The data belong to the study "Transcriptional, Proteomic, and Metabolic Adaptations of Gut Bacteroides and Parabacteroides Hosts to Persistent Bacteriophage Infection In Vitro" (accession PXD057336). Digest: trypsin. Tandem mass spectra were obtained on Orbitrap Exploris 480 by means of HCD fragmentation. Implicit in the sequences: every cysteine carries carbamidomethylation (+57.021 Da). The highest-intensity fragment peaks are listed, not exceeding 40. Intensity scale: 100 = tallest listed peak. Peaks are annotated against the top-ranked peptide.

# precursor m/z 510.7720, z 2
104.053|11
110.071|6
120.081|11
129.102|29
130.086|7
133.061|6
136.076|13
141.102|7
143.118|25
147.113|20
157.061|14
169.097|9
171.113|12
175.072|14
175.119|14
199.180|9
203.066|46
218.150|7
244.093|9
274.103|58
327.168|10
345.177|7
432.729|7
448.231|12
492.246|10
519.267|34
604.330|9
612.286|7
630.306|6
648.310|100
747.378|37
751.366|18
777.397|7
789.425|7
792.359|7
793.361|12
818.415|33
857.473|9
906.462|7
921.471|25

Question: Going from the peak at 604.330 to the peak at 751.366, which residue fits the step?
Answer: The difference is 147.036, which corresponds to methionine (M) with oxidation, residue mass 147.035.

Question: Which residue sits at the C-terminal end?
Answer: Lysine (K).

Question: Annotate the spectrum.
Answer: 104.053 -> Imm-M | 129.102 -> a2 | 130.086 -> y1-NH3 | 147.113 -> y1 | 432.729 -> y7(2+) | 604.330 -> y5 | 751.366 -> y6 | 857.473 -> y8-CH4SO | 921.471 -> y8

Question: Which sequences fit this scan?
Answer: VGLM[Oxidation]NELTK
Posterior probability: 0.99
Likely interfering peptide: SDAVEASWR [z=2] - 175.119 -> y1 | 203.066 -> b2 | 274.103 -> b3 | 448.231 -> y3 | 519.267 -> y4 | 648.310 -> y5 | 747.378 -> y6 | 818.415 -> y7